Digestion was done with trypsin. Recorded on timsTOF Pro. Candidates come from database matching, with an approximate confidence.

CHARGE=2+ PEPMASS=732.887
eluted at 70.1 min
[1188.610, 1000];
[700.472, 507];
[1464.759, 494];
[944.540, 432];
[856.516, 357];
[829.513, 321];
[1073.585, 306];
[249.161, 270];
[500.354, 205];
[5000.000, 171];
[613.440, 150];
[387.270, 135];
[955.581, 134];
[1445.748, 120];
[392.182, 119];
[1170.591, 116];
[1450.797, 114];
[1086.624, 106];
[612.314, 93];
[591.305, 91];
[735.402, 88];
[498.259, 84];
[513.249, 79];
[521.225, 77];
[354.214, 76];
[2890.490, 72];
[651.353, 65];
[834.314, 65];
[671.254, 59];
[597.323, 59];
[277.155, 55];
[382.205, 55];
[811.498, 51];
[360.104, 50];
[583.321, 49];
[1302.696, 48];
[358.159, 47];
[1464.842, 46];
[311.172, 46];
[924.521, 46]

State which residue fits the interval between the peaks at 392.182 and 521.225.
Spacing 129.043 -> glutamate (E), residue mass 129.043.

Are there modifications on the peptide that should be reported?
None to report.

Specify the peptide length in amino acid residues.
12 residues long.

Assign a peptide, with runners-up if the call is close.
  YLDEDESILVLR (confidence 0.99)

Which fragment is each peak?
ion	m/z
y3	387.270
y4	500.354
y5	613.440
y6	700.472
y7	829.513
y8	944.540
y9	1073.585
y10	1188.610
y11++	651.353
b2	277.155
b3	392.182
b4	521.225
y7-H2O	811.498
y10-H2O	1170.591
b7-H2O	834.314
a2	249.161
p	1464.759
LDE internal	358.159
DED internal	360.104

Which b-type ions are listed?
b2, b3 and b4.

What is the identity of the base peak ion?
m/z 1188.610: y10, the last 10 residues (DEDESILVLR), charge 1+.

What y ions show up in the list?
y3, y4, y5, y6, y7, y8, y9, y10 and y11.